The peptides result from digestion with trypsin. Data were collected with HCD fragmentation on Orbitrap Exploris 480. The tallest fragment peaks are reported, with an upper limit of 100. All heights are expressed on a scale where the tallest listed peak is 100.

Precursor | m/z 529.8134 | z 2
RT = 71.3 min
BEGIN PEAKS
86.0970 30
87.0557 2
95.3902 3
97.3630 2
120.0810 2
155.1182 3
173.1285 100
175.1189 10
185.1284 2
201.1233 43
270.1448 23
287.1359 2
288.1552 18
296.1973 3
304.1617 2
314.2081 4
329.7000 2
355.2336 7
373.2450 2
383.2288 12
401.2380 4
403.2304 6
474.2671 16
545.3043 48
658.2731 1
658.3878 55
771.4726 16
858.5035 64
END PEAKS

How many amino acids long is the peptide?
10 residues.

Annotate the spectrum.
mz,ion
175.1189,y1
304.1617,y2
403.2304,y3
474.2671,y4
545.3043,y5
658.3878,y6
329.7000,y6++
771.4726,y7
858.5035,y8
201.1233,b2
288.1552,b3
401.2380,b4
287.1359,y2-NH3
270.1448,b3-H2O
383.2288,b4-H2O
173.1285,a2
373.2450,a4
185.1284,internal-LA
296.1973,internal-LSI-H2O
314.2081,internal-LSI
355.2336,internal-LAAV
86.0970,imm(L/I)

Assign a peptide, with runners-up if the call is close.
SLSILAAVER
How sure: 0.99

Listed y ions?
y1, y2, y3, y4, y5, y6, y7 and y8.

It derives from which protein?
HemY domain protein (Pden_1995, A1B3J3), residues 390 to 399.

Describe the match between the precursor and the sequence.
We calculate m/z 529.8139, so the error is -0.9 ppm.

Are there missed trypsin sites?
Missed sites: 0.